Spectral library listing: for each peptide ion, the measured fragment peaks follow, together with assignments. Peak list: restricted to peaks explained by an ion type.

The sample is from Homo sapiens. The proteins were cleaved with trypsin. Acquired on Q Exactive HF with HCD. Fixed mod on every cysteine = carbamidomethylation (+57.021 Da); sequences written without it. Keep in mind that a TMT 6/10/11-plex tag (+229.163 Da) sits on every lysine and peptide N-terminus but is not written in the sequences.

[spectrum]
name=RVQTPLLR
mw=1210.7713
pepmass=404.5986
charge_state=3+
    Ion m/z  Height (%)  annotation
    112.087          15 immonium R-NH3
    158.092          27      y1-NH3
    175.119         100          y1
    183.149          19   int PL-CO
    193.639          21       b1^2+
    211.144          22      int PL
    230.170          34  intact tag
    249.674          13       y4^2+
    271.176          17      y2-NH3
    288.203          22          y2
    307.203          10       b3^2+
    324.228           6     int PLL
    348.722           6   b4-H2O^2+
    357.726          39       b4^2+
    397.248          17   b5-H2O^2+
    401.287          26          y3
    406.253          14       b5^2+
    462.795          23       b6^2+
    468.313          44      b2-NH3
    481.313          11      y4-NH3
    485.340          35          b2
    498.340          82          y4
    596.372          22      b3-NH3
    599.387          12          y5
    697.419           8      b4-NH3
    727.445           6          y6
    826.515           8          y7
Confidence: 99%

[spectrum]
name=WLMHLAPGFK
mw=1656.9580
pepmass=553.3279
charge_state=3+
    Ion m/z  Height (%)  annotation
    110.072         100  immonium H
    120.081           5  immonium F
    155.082           5      int PG
    223.156           2   int HL-CO
    230.170          29  intact tag
    251.150           1      int HL
    339.213           3       y4^2+
    376.276          18          y1
    388.255           4          a1
    399.220           7       b4^2+
    416.249          23          b1
    501.339           5          a2
    523.345          10          y2
    529.334          55          b2
    580.366          25          y3
    632.379           7          a3
    660.374          79          b3
    677.419          31          y4
    748.455           5          y5
    769.438           7          a4
    797.433           9          b4
Confidence: 99%

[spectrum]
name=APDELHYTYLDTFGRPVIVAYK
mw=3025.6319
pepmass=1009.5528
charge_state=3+
    Ion m/z  Height (%)  annotation
    110.072          30  immonium H
    136.076           7  immonium Y
    169.134           4   int PV-CO
    197.129           9      int PV
    213.087           9      int PD
    230.170         100  intact tag
    251.150           4      int LH
    273.135           4   int HY-CO
    273.212          38          a1
    301.129           8      int HY
    301.207          44          b1
    310.213           4     int PVI
    342.130          17     int PDE
    376.276          22          y1
    380.193           6     int ELH
    446.740          11       b6^2+
    455.214           5    int PDEL
    462.246           4    int TFGR
    513.287          34          b3
    539.339          18          y2
    569.791           8   b8-H2O^2+
    578.796           5       b8^2+
    592.273          10   int PDELH
    610.376          21          y3
    614.335           6          a4
    642.330          30          b4
    709.445          12          y4
    727.419           8          a5
    740.448          21      y11^2+
    755.336           5  int PDELHY
    755.414          27          b5
    774.382           3      b11^2+
    822.528           7          y5
    864.478           7          a6
    892.473          15          b6
    936.035           4      y14^2+
    986.558           5      y15^2+
   1018.651          19          y7
   1055.537           3          b7
   1068.092           8      y16^2+
   1136.623           4      y17^2+
   1137.122           8 y17^2+ iso1
   1363.723           3      y21^2+
   1479.889           8         y11
   1547.757           4         b11
   1594.913           4         y12
   1972.112           3         y15
   2135.175           3         y16
Confidence: 99%

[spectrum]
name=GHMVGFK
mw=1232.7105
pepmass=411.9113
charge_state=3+
    Ion m/z  Height (%)  annotation
    110.072          39  immonium H
    120.081          25  immonium F
    212.629           9       b2^2+
    230.170         100  intact tag
    259.197           5          a1
    287.192          31          b1
    376.276          34          y1
    396.256          38          a2
    424.250          83          b2
    523.344          10          y2
    527.296           6          a3
    555.292          11          b3
    580.366          33          y3
    679.434           5          y4
Confidence: 98%